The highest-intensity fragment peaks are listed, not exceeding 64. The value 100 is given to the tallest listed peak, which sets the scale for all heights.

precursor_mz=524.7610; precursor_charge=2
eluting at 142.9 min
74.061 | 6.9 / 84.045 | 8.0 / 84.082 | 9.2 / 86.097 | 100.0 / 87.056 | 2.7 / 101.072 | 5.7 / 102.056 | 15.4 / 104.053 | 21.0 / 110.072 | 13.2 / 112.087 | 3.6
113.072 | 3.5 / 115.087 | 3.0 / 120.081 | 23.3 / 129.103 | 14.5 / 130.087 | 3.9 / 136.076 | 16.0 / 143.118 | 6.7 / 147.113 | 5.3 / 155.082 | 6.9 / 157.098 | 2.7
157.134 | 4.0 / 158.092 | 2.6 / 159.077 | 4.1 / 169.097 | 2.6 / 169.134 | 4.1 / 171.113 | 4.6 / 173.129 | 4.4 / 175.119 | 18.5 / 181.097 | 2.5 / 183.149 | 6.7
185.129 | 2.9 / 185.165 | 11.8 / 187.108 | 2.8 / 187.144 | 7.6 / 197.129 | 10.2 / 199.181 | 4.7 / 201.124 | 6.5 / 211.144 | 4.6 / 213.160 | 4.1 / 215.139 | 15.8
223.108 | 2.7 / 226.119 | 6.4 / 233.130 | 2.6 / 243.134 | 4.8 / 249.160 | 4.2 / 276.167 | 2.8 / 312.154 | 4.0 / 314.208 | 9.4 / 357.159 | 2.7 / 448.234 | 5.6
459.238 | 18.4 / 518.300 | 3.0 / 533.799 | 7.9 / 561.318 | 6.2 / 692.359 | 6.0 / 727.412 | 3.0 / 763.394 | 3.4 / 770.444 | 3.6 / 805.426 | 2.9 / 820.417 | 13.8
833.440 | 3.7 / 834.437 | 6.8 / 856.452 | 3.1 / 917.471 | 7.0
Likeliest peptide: MPGAMLAMAR
Est. probability: 0.65
Alternatives: MPGAMIAMAR (prob. 0.30)
Fragment matches for the first candidate:
- imm. L/I, 86.097
- imm. M, 104.053
- imm. R-NH3, 112.087
- y_1-NH3, 158.092
- y_1, 175.119
- int. PGA, 226.119
- b_4, 357.159
- y_4, 448.234
- y_9 2+, 459.238
- y_5, 561.318
- y_6, 692.359
- y_7, 763.394
- y_8, 820.417
- y_9, 917.471

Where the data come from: Sample details: organism: Synechococcus; treatment: cyanophage infection. The digestion used trypsin. Fragmentation was carried out by HCD, with Q Exactive as the instrument.